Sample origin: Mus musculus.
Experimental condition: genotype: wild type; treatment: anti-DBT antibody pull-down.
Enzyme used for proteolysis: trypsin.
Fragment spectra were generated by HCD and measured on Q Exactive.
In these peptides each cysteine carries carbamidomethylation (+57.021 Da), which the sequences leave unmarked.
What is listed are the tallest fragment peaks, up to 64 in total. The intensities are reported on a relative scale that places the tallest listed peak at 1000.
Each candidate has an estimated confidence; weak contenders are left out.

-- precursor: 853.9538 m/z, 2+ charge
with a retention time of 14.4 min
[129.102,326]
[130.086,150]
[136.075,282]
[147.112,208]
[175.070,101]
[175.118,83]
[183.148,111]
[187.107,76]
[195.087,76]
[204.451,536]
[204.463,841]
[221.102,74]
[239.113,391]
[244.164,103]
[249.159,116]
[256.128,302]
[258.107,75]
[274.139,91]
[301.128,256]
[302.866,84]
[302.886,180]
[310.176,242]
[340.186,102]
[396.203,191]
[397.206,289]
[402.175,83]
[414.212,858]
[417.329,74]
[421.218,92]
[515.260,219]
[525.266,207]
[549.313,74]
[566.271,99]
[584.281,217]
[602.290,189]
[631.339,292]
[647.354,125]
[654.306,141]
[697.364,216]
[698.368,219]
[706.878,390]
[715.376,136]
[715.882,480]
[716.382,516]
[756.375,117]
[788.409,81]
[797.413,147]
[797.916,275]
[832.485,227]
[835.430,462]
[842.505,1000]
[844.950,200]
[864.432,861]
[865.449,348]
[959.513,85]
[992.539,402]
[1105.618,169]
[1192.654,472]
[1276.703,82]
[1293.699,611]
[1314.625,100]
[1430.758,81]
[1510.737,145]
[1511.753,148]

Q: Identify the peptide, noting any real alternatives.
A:
#1 IYHTSIKPLEQSYK	near certain, 99%

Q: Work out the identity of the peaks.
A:
- y1-H2O, 129.102
- y1-NH3, 130.086
- imm(Y), 136.075
- y1, 147.112
- internal HT-H2O, 221.102
- internal HT, 239.113
- a2, 249.159
- internal EQ, 258.107
- internal YH, 301.128
- y2, 310.176
- internal PLE, 340.186
- b3-H2O, 396.203
- y3, 397.206
- internal YHT, 402.175
- b3, 414.212
- b4, 515.260
- y4, 525.266
- b5-H2O, 584.281
- b5, 602.290
- y11++, 647.354
- y5, 654.306
- b6-H2O, 697.364
- y12-H2O++, 706.878
- b6, 715.376
- y12++, 715.882
- y12++ isotope, 716.382
- y13-H2O++, 788.409
- y13++, 797.413
- y13++ isotope, 797.916
- parent-H2O++, 844.950
- y8, 992.539
- y9, 1105.618
- y10, 1192.654
- y11, 1293.699
- y12, 1430.758

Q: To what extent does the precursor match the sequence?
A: The m/z should be 853.9592 in theory, so the error is -6.4 ppm.

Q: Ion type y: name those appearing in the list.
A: y1, y2, y3, y4, y5, y8, y9, y10, y11, y12 and y13.

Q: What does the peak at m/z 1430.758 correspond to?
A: The peak at m/z 1430.758 comes from y12, that is, the last 12 residues (HTSIKPLEQSYK), charge 1+.